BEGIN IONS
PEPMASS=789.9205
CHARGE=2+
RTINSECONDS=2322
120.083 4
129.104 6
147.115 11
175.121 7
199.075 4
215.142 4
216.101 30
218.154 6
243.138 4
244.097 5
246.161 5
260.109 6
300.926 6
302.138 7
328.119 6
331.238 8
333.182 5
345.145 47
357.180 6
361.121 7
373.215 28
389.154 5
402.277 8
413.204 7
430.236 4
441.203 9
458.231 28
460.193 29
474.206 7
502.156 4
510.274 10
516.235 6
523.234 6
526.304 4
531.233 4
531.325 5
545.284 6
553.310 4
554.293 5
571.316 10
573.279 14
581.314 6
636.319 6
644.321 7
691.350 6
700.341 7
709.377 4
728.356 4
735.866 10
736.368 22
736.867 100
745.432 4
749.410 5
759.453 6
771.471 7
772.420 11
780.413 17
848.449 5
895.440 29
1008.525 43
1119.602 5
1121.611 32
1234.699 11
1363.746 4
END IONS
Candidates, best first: {"TNELLLDAQAHPEK": "confident, 99%"}
Modifications: none
Molecular formula: C68H111N19O24
Theoretical neutral mass: 1577.8049 Da
Intensity explained: 50%
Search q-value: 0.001
Order not fixed by the main ion series: T1-N2, P12-E13
Explained peaks:
y1-H2O	129.104
y1	147.115
b2-NH3	199.075
internal EL-CO	215.142
b2	216.101
internal EL	243.138
internal NE	244.097
b3-NH3	328.119
b3	345.145
internal NEL	357.180
y3	373.215
a4	430.236
b4-NH3	441.203
b4	458.231
y4	510.274
b5-H2O	553.310
b5-NH3	554.293
b5	571.316
y5	581.314
y6	709.377
y7	780.413
y8	895.440
y9	1008.525
y10	1121.611
y11	1234.699
y12	1363.746

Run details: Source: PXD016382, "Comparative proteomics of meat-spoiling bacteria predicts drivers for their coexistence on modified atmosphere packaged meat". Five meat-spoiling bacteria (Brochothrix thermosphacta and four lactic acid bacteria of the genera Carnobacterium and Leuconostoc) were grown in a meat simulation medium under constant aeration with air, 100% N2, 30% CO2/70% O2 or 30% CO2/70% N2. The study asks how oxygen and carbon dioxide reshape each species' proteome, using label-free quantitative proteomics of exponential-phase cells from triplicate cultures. Sample details: material: bacterial cells; medium: meat simulation medium; time: exponential growth phase. The digest was prepared with trypsin. Instrument used: Q Exactive HF-X. Fragmentation used: HCD.